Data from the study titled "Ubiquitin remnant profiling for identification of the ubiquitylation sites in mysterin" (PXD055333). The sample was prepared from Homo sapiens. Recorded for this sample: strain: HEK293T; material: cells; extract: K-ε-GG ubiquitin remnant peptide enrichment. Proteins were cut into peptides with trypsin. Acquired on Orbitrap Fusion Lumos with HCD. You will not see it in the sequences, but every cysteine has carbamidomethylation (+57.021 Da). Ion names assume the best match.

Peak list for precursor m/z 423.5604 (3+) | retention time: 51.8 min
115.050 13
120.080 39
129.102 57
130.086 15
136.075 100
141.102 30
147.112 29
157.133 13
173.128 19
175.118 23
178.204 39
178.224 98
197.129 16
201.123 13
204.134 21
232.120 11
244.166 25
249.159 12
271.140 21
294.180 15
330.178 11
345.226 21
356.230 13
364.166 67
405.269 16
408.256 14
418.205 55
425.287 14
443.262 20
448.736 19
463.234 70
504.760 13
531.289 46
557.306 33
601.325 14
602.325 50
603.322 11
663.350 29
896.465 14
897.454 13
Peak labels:
147.112: y1
204.134: y2
364.166: y3
463.234: y4
232.120: y4²⁺
663.350: y6
330.178: b2
443.262: b3
129.102: y1-H2O
130.086: y1-NH3
136.075: immonium Y
First choice: SK(+114.04)LYSIVCGK
Match probability: 99%
PTMs: a diglycine remnant of ubiquitin on K2; Chemical formula: C55H93N15O17S; Theoretical neutral mass: 1267.6595 Da; Bond coverage: 7 of 9; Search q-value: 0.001; Organism: Homo sapiens; Precursor neutral mass: 1267.659 Da; Residues whose order the peaks leave open: S1-K2, S5-I6